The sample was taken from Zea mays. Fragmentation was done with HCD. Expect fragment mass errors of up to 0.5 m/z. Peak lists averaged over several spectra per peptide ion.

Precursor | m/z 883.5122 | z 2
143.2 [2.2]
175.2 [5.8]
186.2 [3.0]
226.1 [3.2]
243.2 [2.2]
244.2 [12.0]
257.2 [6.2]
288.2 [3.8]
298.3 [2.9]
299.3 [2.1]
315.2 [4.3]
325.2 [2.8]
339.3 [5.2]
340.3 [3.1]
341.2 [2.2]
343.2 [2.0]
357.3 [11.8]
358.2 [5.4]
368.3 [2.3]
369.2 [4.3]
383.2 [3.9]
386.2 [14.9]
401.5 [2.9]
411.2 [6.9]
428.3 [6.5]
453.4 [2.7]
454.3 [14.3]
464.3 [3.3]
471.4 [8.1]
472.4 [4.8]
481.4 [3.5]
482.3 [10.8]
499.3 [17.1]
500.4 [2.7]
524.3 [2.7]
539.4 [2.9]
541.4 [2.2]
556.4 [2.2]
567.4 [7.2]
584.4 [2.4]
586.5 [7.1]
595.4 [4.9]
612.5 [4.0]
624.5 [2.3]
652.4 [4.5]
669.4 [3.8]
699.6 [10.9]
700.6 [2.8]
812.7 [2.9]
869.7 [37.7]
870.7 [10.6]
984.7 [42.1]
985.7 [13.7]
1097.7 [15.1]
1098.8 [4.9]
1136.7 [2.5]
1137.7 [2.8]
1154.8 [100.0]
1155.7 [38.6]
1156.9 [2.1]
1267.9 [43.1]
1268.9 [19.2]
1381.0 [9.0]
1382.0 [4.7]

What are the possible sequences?
  AANELIGIDGILNAIIR (prob. 99%)

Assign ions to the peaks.
175.2 -> y1 | 288.2 -> y2 | 401.5 -> y3 | 472.4 -> y4 | 586.5 -> y5 | 699.6 -> y6 | 869.7 -> y8 | 984.7 -> y9 | 1097.7 -> y10 | 1154.8 -> y11 | 1267.9 -> y12 | 1381.0 -> y13 | 143.2 -> b2 | 257.2 -> b3 | 386.2 -> b4 | 499.3 -> b5 | 612.5 -> b6 | 669.4 -> b7 | 454.3 -> y4-H2O | 1136.7 -> y11-H2O | 1137.7 -> y11-NH3 | 368.3 -> b4-H2O | 369.2 -> b4-NH3 | 481.4 -> b5-H2O | 482.3 -> b5-NH3 | 595.4 -> b6-NH3 | 652.4 -> b7-NH3 | 471.4 -> a5 | 584.4 -> a6 | 500.4 -> b5 13C | 700.6 -> y6 13C | 870.7 -> y8 13C | 985.7 -> y9 13C | 1098.8 -> y10 13C | 1155.7 -> y11 13C | 1268.9 -> y12 13C | 1382.0 -> y13 13C

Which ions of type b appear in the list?
b2, b3, b4, b5, b6 and b7.

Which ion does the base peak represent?
For m/z 1154.8, the assignment is y11: the last 11 residues (GIDGILNAIIR), charge 1+.

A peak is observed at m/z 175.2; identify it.
The signal at m/z 175.2 is annotated y1: the last residue (R), charge 1+.

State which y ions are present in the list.
y1, y2, y3, y4, y5, y6, y8, y9, y10, y11, y12 and y13.